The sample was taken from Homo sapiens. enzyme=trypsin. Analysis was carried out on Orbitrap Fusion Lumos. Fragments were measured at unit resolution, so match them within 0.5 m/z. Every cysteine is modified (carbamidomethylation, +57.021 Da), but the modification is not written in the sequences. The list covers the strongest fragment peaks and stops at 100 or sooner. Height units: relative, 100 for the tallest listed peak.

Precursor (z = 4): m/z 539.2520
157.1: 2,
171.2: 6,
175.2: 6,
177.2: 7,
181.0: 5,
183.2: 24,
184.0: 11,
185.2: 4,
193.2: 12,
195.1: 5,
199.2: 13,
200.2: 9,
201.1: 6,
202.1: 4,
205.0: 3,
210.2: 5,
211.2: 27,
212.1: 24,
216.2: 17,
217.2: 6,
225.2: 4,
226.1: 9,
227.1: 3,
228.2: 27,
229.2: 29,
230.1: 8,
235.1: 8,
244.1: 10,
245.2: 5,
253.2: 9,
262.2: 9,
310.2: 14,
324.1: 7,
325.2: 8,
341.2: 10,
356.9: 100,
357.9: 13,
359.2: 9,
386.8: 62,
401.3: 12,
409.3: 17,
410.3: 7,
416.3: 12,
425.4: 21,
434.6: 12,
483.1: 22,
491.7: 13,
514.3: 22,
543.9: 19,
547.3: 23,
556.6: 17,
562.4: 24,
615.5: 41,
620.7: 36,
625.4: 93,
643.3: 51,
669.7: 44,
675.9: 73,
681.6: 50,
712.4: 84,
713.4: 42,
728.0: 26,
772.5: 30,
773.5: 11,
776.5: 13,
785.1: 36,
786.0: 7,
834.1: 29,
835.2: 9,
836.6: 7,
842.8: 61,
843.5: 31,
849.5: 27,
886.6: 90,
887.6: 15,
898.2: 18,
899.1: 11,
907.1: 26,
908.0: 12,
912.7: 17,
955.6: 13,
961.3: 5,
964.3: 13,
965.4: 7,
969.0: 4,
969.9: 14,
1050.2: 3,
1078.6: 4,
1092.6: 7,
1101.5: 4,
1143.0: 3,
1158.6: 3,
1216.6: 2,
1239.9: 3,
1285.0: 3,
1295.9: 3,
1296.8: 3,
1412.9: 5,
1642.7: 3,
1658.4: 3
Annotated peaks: 175.2: y1, 210.2: b2-H2O, 211.2: b2-NH3, 228.2: b2, 324.1: b3-H2O, 325.2: b3-NH3, 356.9: y6(2+), 401.3: y3, 425.4: y7(2+), 483.1: y8(2+), 514.3: y4, 562.4: y14(3+), 615.5: y5, 620.7: y10(2+), 643.3: y16(3+), 712.4: y6, 713.4: y6 13C, 728.0: y12(2+), 785.1: y13(2+), 842.8: y14(2+), 849.5: y7, 907.1: y15(2+), 964.3: y16(2+) or y8, 1092.6: y9
ID: INNEDNSQFKDHPTLN[-17.0265]ER
Probability: 0.75
Precursor neutral mass: 2152.979 Da